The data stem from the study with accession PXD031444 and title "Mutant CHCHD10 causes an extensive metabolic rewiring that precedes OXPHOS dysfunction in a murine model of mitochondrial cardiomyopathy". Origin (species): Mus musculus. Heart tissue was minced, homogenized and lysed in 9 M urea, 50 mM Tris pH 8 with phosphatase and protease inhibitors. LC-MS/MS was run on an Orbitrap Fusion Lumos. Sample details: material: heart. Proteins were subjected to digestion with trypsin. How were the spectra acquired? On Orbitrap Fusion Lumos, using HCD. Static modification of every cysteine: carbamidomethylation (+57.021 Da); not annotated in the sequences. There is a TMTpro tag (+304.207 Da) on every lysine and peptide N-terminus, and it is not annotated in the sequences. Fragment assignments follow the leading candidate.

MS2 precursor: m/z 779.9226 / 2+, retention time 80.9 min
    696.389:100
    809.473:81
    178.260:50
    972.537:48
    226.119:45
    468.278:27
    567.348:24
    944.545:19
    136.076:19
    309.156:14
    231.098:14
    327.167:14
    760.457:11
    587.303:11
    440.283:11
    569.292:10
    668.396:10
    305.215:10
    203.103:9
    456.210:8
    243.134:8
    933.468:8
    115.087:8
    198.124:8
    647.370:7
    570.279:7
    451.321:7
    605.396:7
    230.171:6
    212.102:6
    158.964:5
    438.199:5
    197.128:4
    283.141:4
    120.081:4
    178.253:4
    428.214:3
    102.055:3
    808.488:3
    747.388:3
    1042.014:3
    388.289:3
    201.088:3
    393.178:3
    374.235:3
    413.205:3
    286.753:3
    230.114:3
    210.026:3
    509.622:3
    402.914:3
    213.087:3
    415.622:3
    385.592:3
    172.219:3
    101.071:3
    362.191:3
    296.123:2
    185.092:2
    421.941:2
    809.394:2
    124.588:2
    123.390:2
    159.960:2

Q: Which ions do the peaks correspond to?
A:
| m/z | ion |
|---|---|
| 101.071 | imm. Q |
| 102.055 | imm. E |
| 136.076 | imm. Y |
| 198.124 | int(PQ-28) |
| 203.103 | int(TE-28) |
| 212.102 | int(QT-18) |
| 213.087 | int(TE-18) |
| 226.119 | int(PQ) |
| 230.114 | int(QT) |
| 231.098 | int(TE) |
| 243.134 | y2-18 |
| 305.215 | intact tag |
| 309.156 | int(PQT-18) |
| 327.167 | int(PQT) |
| 362.191 | y3 |
| 440.283 | a1 |
| 456.210 | int(PQTE) |
| 468.278 | b1 |
| 567.348 | b2 |
| 569.292 | y5-18 |
| 570.279 | y5-17 |
| 587.303 | y5 |
| 668.396 | a3 |
| 696.389 | b3 |
| 809.473 | b4 |
| 944.545 | a5 |
| 972.537 | b5 |

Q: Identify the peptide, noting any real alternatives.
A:
- YVEIYPQTEL, probability 99%